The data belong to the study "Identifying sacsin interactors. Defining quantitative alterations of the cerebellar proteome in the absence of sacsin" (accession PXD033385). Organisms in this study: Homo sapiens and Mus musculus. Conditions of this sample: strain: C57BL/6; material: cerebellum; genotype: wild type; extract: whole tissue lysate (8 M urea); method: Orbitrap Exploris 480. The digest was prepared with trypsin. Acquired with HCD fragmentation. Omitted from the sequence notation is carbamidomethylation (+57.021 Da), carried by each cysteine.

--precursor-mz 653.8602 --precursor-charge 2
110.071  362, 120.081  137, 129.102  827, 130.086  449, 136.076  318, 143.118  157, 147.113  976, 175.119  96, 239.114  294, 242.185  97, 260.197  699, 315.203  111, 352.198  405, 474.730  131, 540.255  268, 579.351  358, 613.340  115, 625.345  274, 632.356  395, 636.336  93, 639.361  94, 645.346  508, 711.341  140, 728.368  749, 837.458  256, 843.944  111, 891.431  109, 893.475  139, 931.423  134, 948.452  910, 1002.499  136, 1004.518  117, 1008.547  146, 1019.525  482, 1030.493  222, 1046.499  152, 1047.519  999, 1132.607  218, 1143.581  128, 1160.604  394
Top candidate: [Carbamyl]-RTIAQDYGVLK (confidence 50%) or none of these (confidence 50%)
Neutral mass: 1305.706 Da
Peak annotations: y1 (147.113), y2 (260.197), y5 (579.351), y8 (893.475), b5 (613.340), b6 (728.368), b7 (891.431), b8 (948.452), b8^2 (474.730), b9 (1047.519), b10 (1160.604), y1-H2O (129.102), y1-NH3 (130.086), y2-H2O (242.185), b6-NH3 (711.341), b8-NH3 (931.423), b9-NH3 (1030.493), b10-NH3 (1143.581), a9 (1019.525), a10 (1132.607), prec-NH3^2 (645.346), Imm-Y (136.076)